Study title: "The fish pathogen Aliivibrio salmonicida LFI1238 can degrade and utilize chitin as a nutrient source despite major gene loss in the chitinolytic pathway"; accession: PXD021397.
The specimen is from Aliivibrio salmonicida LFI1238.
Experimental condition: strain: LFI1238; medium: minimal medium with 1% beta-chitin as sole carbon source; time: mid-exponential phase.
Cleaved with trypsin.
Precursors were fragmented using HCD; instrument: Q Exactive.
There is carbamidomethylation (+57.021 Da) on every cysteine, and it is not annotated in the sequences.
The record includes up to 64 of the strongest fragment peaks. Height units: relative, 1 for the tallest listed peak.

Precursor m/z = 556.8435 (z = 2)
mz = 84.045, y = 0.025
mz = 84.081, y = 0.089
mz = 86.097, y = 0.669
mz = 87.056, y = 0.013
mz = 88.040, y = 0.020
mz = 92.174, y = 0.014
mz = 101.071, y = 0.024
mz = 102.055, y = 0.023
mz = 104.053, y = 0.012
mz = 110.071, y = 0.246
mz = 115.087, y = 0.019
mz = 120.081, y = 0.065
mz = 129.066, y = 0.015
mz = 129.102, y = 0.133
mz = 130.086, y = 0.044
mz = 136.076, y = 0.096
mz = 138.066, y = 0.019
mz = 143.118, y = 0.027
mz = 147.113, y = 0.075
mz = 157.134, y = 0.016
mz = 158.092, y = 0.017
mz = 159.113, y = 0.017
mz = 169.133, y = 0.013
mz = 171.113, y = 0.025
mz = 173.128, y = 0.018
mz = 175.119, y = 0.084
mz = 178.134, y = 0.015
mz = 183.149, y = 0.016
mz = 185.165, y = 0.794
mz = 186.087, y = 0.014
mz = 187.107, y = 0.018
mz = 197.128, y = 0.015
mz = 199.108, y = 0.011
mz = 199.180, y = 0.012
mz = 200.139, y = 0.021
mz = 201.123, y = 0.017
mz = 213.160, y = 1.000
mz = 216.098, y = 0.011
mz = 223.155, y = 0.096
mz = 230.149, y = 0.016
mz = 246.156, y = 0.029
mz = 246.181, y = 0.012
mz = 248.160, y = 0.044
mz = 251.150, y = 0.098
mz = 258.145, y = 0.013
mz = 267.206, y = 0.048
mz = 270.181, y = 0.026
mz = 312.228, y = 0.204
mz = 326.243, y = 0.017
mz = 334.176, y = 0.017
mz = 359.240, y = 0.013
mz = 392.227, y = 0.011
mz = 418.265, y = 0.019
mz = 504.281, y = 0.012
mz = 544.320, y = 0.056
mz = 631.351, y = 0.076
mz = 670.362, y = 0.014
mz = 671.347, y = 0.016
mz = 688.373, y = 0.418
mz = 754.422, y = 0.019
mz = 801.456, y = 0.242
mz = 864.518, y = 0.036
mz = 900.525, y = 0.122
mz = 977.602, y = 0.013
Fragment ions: 84.045: Imm-Q-NH3, 86.097: Imm-L/I, 101.071: Imm-Q, 143.118: LG-CO internal, 158.092: y1-NH3, 171.113: LG internal, 175.119: y1, 185.165: a2, 186.087: GQ internal, 213.160: b2, 246.156: y2, 258.145: LGS internal, 270.181: VLG internal, 312.228: b3, 326.243: LVL internal, 359.240: y3, 392.227: y8-H2O²⁺, 544.320: y5, 631.351: y6, 670.362: y7-H2O, 671.347: y7-NH3, 688.373: y7, 801.456: y8, 900.525: y9
Assignment: VLVLGSGQLAR
Confidence: near certain
Other possibilities: none in contention
PTMs: none
Elemental formula: C49H89N15O14
Calculated monoisotopic mass: 1111.6713 Da
Precursor error: +1.0 ppm
Share of listed intensity explained: 72%
Bond coverage: 8 of 10
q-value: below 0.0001
From protein: N5-carboxyaminoimidazole ribonucleotide synthase (purK, B6EP26)
Stretches of unproven order: V1-L2, G7-Q8
Another precursor seems to contribute: HLGYILGITK, 2+, precursor 557.84. Ions: 147.113: y1, 248.160: y2, 251.150: b2, 418.265: y4, 754.422: b7, 864.518: y8, 977.602: y9